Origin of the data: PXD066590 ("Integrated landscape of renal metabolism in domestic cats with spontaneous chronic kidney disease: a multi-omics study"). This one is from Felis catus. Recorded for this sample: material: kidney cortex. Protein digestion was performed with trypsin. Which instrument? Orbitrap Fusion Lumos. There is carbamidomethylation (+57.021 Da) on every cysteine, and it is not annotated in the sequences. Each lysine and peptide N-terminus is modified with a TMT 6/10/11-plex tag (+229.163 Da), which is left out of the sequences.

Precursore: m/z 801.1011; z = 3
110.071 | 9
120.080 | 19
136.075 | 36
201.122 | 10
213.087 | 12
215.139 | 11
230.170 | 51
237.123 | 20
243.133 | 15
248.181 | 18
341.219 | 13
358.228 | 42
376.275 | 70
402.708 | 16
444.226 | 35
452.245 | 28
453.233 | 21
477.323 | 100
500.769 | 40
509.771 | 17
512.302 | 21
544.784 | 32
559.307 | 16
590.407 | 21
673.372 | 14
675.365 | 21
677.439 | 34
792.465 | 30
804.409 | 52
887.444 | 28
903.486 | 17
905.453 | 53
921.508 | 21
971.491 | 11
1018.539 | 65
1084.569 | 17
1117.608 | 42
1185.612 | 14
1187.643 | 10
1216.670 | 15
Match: QPGYETLVVTYEDSITK
Match confidence: very high
Elemental formula: C103[13C]8H175N21[15N]2O35
Theoretical neutral mass: 2400.2830 Da
Bond coverage: 15 of 16
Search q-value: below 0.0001
Source protein: Enoyl-CoA delta isomerase 2 (ECI2, A0ABI8A2R4)
Protein positions: 201-217
Taxon: Felis catus
Neutral mass: 2400.281 Da
Order taken from the database: P2-G3
Assigned peaks: 376.275: y1 | 477.323: y2 | 590.407: y3 | 677.439: y4 | 792.465: y5 | 921.508: y6 | 1084.569: y7 | 1185.612: y8 | 358.228: b1 | 512.302: b3 | 675.365: b4 | 804.409: b5 | 905.453: b6 | 1018.539: b7 | 1117.608: b8 | 1216.670: b9 | 887.444: b6-H2O | 201.122: int. VT | 215.139: int. TL | 136.075: imm(Y) | 230.170: intact tag